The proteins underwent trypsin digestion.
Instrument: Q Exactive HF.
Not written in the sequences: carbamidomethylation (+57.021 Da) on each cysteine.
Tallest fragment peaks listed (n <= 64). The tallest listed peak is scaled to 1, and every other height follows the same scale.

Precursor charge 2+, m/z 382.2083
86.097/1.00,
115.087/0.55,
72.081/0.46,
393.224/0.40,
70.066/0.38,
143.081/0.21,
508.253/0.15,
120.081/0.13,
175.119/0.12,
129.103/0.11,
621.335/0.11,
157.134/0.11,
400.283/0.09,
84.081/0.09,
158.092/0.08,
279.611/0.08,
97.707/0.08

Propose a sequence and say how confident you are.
{"AALDFAR": "98%"}

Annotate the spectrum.
- 175.12: y1
- 393.22: y3
- 508.25: y4
- 621.34: y5
- 143.08: b2
- 158.09: y1-NH3
- 115.09: a2
- 86.10: imm L/I
- 120.08: imm F

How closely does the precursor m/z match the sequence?
The error is -0.5 ppm relative to the theoretical m/z of 382.2085.

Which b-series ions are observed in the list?
b2.

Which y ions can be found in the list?
y1, y3, y4 and y5.